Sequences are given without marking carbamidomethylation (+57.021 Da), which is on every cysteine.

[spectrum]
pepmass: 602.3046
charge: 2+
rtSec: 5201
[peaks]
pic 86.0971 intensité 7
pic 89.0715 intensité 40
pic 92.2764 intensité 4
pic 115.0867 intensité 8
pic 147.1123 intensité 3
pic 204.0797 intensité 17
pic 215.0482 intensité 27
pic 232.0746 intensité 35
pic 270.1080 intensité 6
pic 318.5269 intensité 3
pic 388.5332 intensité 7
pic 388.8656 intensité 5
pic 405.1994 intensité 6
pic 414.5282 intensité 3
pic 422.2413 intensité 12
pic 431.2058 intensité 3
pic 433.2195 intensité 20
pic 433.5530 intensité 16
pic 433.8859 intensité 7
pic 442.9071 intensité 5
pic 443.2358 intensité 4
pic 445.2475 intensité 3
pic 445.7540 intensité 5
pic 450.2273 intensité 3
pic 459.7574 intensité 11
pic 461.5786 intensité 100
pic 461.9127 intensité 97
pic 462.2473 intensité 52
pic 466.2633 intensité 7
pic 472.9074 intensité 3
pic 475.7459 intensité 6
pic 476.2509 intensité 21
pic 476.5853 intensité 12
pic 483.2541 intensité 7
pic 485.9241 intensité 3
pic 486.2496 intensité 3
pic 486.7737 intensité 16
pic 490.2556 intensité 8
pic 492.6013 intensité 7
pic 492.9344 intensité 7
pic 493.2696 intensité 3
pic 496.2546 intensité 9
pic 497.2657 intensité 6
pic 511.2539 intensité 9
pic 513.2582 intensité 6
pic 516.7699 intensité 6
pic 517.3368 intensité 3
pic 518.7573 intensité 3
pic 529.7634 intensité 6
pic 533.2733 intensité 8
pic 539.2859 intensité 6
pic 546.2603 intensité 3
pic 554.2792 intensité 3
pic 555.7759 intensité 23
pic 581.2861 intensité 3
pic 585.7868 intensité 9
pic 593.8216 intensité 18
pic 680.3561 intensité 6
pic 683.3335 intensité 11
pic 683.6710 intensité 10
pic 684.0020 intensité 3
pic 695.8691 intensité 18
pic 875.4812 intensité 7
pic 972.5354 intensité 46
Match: ACPGDSVGLSIK
Estimated confidence: 0.90
Calculated monoisotopic mass: 1202.5965 Da | Precursor mass error: -1.6 ppm | Matched intensity: 16% | From protein: Translation elongation factor alpha (THAPSDRAFT_41829, B8C995) | Measured neutral mass: 1202.595 Da
Fragment ions: 86.0971 [immonium L/I], 147.1123 [y(1)], 204.0797 [a(2)], 232.0746 [b(2)], 486.7737 [y(10)(2+)], 517.3368 [y(5)], 875.4812 [y(9)], 972.5354 [y(10)]

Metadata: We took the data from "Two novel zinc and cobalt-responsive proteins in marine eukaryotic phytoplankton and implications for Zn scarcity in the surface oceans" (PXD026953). Experimental condition: organism: Thalassiosira pseudonana; strain: CCMP1335; material: whole cells; treatment: zinc added (no cobalt); time: log phase; medium: EDTA-buffered trace metal seawater medium. The proteins were cleaved with trypsin. The instrument in this experiment was Q Exactive.